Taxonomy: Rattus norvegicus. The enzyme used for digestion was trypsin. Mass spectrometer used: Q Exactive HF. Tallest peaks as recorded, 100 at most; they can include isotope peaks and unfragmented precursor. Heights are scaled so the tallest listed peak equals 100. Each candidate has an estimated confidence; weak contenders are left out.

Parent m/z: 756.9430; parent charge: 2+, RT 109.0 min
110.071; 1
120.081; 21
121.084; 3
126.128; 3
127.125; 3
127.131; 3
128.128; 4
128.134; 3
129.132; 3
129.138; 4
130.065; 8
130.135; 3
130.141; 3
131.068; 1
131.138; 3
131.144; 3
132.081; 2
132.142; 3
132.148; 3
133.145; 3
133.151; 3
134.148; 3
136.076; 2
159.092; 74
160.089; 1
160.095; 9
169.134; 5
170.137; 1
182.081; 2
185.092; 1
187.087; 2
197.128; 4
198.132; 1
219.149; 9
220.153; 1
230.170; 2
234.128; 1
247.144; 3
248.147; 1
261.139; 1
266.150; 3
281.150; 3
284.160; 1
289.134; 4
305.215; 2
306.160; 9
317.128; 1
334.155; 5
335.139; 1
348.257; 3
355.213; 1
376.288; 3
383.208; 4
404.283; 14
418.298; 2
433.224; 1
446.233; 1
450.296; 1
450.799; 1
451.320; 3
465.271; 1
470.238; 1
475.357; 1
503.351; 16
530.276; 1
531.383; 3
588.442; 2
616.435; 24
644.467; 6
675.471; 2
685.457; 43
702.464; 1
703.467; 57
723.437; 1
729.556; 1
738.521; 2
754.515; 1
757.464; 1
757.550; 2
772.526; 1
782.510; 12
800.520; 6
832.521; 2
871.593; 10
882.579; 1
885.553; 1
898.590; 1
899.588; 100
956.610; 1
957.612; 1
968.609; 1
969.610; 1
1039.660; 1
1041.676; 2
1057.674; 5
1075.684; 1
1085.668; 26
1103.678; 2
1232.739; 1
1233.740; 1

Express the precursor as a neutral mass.
Mass (neutral) 1511.871 Da, computed as (m/z − 1.00728) × 2.

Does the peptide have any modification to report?
Yes. Modification entry: a TMTpro tag on the N-terminus.

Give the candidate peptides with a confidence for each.
(tmtpro)-VVLSPVWFVY (0.99)

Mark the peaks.
imm. F	120.08
imm. F 13C	121.08
reporter	126.13
reporter	127.13
reporter	127.13
reporter	128.13
reporter	128.13
reporter	129.13
reporter	129.14
reporter	130.14
reporter	130.14
reporter	131.14
reporter	131.14
reporter	132.14
reporter	132.15
reporter	133.15
reporter	133.15
reporter	134.15
imm. Y	136.08
imm. W	159.09
imm. W 13C	160.10
int PV-28	169.13
int PV-28 13C	170.14
y1	182.08
int SP	185.09
int PV	197.13
int PV 13C	198.13
int FV-28	219.15
int FV-28 13C	220.15
int FV	247.14
int FV 13C	248.15
int SPV-18	266.15
y2	281.15
int SPV	284.16
whole tag	305.22
int WF-28	306.16
int WF	334.16
a1	376.29
int PVW	383.21
b1	404.28
int VWF	433.22
int SPVW	470.24
a2	475.36
b2	503.35
int PVWF	530.28
a3	588.44
b3	616.44
a4	675.47
b4-18	685.46
b4	703.47
a5	772.53
b5-18	782.51
b5	800.52
a6	871.59
b6	899.59
a7	1057.67
b7	1085.67
b8	1232.74
b8 13C	1233.74